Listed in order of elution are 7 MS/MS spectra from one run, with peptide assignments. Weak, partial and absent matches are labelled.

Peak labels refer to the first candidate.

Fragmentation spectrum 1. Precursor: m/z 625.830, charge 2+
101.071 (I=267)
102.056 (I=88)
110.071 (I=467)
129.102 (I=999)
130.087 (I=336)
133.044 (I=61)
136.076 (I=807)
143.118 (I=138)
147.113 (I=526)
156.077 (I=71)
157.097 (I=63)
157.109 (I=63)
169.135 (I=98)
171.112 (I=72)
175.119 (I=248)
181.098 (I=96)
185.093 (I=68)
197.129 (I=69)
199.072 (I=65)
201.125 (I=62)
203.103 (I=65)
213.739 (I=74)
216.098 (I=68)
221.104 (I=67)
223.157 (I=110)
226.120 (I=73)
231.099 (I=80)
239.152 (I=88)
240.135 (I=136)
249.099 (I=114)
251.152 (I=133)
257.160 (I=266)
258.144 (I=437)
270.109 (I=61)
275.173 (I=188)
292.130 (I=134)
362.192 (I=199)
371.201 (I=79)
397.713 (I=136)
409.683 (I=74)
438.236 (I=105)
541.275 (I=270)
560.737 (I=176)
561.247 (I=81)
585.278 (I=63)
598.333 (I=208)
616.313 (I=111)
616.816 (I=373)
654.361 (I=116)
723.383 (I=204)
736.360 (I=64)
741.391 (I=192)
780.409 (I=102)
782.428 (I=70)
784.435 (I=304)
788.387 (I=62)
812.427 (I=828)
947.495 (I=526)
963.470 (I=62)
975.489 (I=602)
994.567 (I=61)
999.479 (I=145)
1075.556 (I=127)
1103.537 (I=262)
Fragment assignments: imm. Q 101.071 | imm. E 102.056 | y1-H2O 129.102 | y1-NH3 130.087 | imm. Y 136.076 | y1 147.113 | internal-PS-CO 157.097 | internal-PS 185.093 | internal-LS 201.125 | y2-H2O 257.160 | y2-NH3 258.144 | y2 275.173 | internal-YQ 292.130 | b7-H2O 2+ 362.192 | b7 2+ 371.201 | b8-H2O 2+ 397.713 | y3 438.236 | b5 541.275 | parent-NH3 2+ 616.816 | b6 654.361 | b7-H2O 723.383 | b7 741.391 | a8 784.435 | b8 812.427 | a9 947.495 | b9 975.489 | y10-H2O 1075.556 | b10 1103.537
Call: RAPSELSAYQK at M+1
Estimated probability: 99%
Next best: -

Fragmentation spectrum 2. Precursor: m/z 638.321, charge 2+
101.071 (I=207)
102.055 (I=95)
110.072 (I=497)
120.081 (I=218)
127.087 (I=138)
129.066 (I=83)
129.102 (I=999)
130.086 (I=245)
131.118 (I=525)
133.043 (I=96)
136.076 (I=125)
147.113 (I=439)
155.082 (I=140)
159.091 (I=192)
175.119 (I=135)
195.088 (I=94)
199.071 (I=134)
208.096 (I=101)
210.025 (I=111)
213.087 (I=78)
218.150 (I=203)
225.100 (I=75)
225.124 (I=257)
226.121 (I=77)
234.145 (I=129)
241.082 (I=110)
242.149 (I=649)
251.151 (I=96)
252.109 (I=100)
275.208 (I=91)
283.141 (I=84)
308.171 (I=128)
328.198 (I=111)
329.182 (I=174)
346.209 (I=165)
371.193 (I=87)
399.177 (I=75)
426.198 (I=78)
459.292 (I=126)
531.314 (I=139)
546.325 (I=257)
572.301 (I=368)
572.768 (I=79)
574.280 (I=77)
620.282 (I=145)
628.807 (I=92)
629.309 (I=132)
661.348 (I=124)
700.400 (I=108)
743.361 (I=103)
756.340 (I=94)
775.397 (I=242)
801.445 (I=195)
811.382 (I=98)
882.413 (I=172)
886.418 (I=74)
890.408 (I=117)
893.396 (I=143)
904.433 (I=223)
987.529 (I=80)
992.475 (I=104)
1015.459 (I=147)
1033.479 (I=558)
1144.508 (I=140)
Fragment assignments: imm. Q 101.071 | imm. E 102.055 | y1-H2O 129.102 | y1-NH3 130.086 | y1 147.113 | y2 218.150 | b2-NH3 225.124 | b2 242.149 | y3-H2O 328.198 | y3-NH3 329.182 | y3 346.209 | b3 371.193 | y4 459.292 | y5 546.325 | parent-H2O 2+ 628.807 | parent-NH3 2+ 629.309 | y6 661.348 | y7 775.397 | y8-H2O 886.418 | y8 904.433 | y9-H2O 1015.459 | y9 1033.479 | y10-NH3 1144.508
Call: LQEENDSLQAK at M+1
Estimated probability: 90%
Next best: -

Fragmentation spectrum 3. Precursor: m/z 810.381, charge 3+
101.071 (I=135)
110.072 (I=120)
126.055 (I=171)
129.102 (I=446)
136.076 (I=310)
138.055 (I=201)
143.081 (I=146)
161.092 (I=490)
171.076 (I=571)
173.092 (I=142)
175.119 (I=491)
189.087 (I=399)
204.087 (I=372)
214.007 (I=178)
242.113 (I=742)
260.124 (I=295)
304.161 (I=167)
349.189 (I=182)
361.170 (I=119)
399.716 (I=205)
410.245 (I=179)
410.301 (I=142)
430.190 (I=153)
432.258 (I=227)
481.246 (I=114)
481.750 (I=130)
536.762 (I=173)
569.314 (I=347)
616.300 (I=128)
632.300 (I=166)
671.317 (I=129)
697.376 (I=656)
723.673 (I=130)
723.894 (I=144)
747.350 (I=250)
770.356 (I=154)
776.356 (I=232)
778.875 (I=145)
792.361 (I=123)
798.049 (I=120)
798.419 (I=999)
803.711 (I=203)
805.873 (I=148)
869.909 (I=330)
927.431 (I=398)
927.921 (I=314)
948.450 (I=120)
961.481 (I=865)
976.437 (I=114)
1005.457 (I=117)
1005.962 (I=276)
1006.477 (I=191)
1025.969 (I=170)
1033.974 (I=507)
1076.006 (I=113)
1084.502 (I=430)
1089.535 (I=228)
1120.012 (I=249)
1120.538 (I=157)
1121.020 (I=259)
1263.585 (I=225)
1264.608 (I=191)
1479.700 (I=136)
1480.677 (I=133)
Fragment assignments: imm. Q 101.071 | imm. H 110.072 | imm. Y 136.076 | a2 161.092 | b2-H2O 171.076 | internal-AT 173.092 | y1 175.119 | b2 189.087 | b3-H2O 242.113 | b3 260.124 | y2 304.161 | y6 2+ 349.189 | b4 361.170 | y7 2+ 399.716 | y3 432.258 | y8 2+ 481.246 | y8 2+ isotope 481.750 | y9-NH3 2+ 536.762 | y4 569.314 | y6 697.376 | y7 798.419 | parent-H2O 3+ 803.711 | y14 2+ 805.873 | y15 2+ 869.909 | y16 2+ 927.431 | y8 961.481 | y18 2+ 1005.457 | y18 2+ isotope 1005.962 | y19 2+ 1033.974 | y20-NH3 2+ 1076.006 | y20 2+ 1084.502 | y9 1089.535 | y21 2+ 1120.012
Call: TSATGGVDKM[Oxidation]TDASQYTGAHKER at M+2
Estimated probability: 99%
Next best: -

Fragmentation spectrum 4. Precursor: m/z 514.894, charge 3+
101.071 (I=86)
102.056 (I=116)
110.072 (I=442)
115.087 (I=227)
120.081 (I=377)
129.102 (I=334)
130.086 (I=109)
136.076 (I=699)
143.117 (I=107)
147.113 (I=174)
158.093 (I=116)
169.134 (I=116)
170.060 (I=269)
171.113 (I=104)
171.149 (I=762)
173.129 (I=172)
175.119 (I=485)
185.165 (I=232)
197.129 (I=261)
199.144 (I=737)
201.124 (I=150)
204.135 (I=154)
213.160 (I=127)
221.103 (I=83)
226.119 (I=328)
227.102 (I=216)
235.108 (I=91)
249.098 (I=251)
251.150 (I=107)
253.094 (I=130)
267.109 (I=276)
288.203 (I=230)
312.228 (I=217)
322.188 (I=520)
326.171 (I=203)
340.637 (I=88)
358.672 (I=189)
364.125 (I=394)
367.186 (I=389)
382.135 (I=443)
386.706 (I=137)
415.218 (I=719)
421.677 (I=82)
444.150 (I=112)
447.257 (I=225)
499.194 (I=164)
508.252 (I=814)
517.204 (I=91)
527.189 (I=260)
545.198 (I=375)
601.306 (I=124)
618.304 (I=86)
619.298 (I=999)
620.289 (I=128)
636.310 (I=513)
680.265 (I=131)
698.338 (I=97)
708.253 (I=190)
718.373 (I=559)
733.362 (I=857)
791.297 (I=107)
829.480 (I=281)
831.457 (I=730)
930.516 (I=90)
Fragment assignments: imm. Q 101.071 | a1 102.056 | imm. H 110.072 | imm. F 120.081 | imm. Y 136.076 | y1-NH3 158.093 | y1 175.119 | y3 2+ 226.119 | b2-H2O 249.098 | internal-HD 253.094 | b2 267.109 | y2 322.188 | y6-NH3 2+ 358.672 | b3-H2O 364.125 | y6 2+ 367.186 | b3 382.135 | y4 508.252 | a4 517.204 | b4-H2O 527.189 | b4 545.198 | y5-H2O 618.304 | y5 636.310 | y6 733.362 | b6-H2O 791.297
Call: EHDYYTPQGEFR at M+1
Estimated probability: 99%
Next best: -

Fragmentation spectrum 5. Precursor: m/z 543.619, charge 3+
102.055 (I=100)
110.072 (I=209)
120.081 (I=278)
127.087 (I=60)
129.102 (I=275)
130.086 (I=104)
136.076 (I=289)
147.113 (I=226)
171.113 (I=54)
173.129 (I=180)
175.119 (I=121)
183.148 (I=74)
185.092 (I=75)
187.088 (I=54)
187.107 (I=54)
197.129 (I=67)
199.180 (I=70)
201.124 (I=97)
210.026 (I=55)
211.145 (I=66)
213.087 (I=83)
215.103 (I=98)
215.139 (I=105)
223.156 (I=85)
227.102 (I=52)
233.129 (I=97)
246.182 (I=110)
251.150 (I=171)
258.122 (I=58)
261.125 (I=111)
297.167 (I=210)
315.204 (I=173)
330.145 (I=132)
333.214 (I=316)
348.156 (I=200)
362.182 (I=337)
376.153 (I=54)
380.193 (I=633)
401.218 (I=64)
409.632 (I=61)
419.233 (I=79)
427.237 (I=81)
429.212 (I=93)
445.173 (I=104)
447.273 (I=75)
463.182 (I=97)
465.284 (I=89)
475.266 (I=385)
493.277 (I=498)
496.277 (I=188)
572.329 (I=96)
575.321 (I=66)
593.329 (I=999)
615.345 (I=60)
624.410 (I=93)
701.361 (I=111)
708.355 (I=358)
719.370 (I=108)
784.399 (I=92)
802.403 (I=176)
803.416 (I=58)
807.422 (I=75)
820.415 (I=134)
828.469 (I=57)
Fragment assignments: a1 102.055 | imm. H 110.072 | y1-H2O 129.102 | y1-NH3 130.086 | imm. Y 136.076 | y1 147.113 | internal-TV-CO 173.129 | internal-LP-CO 183.148 | internal-DP-CO 185.092 | internal-SV 187.107 | internal-TV 201.124 | internal-LP 211.145 | internal-DP 213.087 | internal-VD 215.103 | a2 215.139 | internal-IH-CO 223.156 | internal-PE 227.102 | internal-PY-CO 233.129 | y2 246.182 | internal-IH 251.150 | internal-PY 261.125 | y5 2+ 297.167 | y3-H2O 315.204 | internal-PYS-H2O 330.145 | y3 333.214 | internal-PYS 348.156 | b3-H2O 362.182 | internal-DPY 376.153 | b3 380.193 | internal-DPYS 463.182 | a4 465.284 | b4-H2O 475.266 | b4 493.277 | y4 496.277 | y5-H2O 575.321 | y5 593.329 | b6-H2O 701.361 | y6 708.355 | b6 719.370 | b7-H2O 802.403 | y7 807.422 | b7 820.415
Call: EIHLPETVDPYSVK at M+2
Estimated probability: 99%
Next best: -

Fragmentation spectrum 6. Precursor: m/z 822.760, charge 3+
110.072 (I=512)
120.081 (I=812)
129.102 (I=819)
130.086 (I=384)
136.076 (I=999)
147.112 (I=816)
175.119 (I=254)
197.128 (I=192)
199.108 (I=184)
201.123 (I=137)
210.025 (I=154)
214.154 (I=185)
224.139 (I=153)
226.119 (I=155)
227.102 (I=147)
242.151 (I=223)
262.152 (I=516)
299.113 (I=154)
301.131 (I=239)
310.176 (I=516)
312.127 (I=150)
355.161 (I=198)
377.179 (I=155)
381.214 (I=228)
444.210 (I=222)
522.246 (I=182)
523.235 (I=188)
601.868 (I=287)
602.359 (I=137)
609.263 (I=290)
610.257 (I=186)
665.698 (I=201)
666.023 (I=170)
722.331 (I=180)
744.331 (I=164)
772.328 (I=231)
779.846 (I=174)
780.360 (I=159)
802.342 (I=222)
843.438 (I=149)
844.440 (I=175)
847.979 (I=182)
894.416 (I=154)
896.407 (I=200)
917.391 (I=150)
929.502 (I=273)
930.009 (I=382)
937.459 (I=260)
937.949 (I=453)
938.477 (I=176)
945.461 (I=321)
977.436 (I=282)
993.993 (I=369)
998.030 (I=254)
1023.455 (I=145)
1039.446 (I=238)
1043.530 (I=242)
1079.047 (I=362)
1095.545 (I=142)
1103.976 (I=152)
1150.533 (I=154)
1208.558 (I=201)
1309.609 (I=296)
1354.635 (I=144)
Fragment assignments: imm. H 110.072 | y1-H2O 129.102 | y1-NH3 130.086 | imm. Y 136.076 | y1 147.112 | y2 310.176 | y3 381.214 | y11 2+ 601.868 | b6 609.263 | a7 744.331 | b7 772.328 | y15 2+ 847.979 | y16 2+ 929.502 | y16 2+ isotope 930.009 | b17 2+ 937.459 | b18 2+ 993.993 | y17 2+ 998.030 | b19 2+ 1043.530 | b20 2+ 1079.047
Call: GEN[Deamidated]GLHYTYLDTVGRPVIVAYK
Estimated probability: 80%
Next best: something unlisted 20%

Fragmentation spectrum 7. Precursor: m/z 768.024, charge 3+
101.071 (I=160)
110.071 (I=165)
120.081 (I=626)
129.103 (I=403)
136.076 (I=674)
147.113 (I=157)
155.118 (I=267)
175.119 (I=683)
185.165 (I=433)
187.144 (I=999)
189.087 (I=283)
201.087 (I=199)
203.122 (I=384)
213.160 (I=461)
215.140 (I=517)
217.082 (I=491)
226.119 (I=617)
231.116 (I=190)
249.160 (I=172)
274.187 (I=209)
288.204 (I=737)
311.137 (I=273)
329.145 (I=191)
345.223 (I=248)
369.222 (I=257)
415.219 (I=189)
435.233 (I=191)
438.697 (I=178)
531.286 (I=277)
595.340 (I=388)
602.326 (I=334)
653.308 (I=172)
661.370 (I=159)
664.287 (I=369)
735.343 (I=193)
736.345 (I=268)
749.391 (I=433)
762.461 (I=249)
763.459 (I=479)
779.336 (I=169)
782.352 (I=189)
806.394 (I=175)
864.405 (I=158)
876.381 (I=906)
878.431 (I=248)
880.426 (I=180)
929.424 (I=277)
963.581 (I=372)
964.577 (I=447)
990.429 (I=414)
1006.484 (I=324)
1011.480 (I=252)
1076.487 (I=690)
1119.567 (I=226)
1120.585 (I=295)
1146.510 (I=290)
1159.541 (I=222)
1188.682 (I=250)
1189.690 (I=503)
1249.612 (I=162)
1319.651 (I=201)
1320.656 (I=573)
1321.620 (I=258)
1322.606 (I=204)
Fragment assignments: imm. F 120.081 | imm. Y 136.076 | y1 175.119 | a2 203.122 | b2 231.116 | y2 274.187 | y7 2+ 438.697 | y6 779.336 | y7 876.381 | y8 990.429 | y10 1146.510
Call: VMYSEADFIVGVNPDTC[Carbamidomethyl]EVR at M+1
Estimated probability: 90%
Next best: -

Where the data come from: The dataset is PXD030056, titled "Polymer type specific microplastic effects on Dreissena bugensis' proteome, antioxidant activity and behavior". The sample was taken from Dreissena rostriformis bugensis. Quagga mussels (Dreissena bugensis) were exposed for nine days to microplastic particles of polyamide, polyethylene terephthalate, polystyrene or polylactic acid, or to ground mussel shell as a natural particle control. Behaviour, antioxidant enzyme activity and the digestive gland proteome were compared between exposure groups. The enzyme used for digestion was trypsin. Mass spectrometer: Q Exactive HF-X.